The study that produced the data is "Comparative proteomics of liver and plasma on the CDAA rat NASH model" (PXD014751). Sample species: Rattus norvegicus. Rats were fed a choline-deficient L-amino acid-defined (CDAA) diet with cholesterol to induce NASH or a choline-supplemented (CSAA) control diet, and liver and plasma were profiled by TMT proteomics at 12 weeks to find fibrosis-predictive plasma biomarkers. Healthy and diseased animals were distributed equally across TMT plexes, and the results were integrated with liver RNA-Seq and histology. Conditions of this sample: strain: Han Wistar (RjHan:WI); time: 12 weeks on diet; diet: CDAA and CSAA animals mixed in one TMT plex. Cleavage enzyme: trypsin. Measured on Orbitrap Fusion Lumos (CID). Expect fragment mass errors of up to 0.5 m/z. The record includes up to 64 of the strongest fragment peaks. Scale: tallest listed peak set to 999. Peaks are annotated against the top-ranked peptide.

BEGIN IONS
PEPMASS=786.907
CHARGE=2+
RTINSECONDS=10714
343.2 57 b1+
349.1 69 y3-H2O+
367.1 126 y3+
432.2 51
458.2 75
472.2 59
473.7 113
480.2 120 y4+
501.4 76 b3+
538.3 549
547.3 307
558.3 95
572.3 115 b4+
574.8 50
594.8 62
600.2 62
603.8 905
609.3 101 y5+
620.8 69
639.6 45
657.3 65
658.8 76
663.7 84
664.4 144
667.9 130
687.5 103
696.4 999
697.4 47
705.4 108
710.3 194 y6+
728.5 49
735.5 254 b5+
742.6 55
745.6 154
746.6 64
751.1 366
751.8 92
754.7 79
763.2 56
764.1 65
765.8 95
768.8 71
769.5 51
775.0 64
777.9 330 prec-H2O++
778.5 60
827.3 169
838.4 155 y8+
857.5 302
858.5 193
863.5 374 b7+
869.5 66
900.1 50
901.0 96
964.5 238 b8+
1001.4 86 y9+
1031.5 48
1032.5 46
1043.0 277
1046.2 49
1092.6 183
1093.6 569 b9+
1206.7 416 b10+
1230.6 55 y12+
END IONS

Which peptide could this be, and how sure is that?
1. (tmt)-LASAYGATELQGY (confident)